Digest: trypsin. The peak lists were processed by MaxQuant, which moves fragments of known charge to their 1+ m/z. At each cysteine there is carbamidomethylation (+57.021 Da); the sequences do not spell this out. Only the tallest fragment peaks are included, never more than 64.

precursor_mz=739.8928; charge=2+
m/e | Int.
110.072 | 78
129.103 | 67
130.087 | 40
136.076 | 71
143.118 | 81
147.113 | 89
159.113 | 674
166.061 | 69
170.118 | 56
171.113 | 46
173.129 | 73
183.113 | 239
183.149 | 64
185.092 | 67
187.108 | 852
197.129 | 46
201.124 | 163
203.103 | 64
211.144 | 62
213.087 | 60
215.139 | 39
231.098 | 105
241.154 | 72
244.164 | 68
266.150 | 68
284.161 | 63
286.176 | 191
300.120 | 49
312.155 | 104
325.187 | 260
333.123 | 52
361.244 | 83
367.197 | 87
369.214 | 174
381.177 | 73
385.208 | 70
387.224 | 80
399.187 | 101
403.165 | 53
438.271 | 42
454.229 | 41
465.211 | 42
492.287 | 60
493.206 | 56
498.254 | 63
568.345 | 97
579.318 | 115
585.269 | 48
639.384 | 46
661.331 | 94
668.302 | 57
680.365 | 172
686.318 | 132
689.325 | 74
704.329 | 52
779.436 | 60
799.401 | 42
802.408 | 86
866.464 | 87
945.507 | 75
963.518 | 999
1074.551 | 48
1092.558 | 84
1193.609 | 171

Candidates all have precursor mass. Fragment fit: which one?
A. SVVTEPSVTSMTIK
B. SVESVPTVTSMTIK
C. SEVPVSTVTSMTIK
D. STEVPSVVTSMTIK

Answer: A

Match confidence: very high
Explained peaks: 147.113 y1 | 361.244 y3 | 492.287 y4 | 579.318 y5 | 680.365 y6 | 779.436 y7 | 866.464 y8 | 963.518 y9 | 1092.558 y10 | 1193.609 y11 | 187.108 b2 | 286.176 b3 | 387.224 b4 | 129.103 y1-H2O | 130.087 y1-NH3 | 945.507 y9-H2O | 1074.551 y10-H2O | 369.214 b4-H2O | 498.254 b5-H2O | 159.113 a2 | 173.129 internal VT-CO | 183.113 internal VT-H2O | 185.092 internal PS | 197.129 internal TI-H2O | 201.124 internal VT | 203.103 internal TE-CO | 213.087 internal TE-H2O | 215.139 internal TI | 231.098 internal TE | 266.150 internal PSV-H2O | 284.161 internal PSV | 385.208 internal PSVT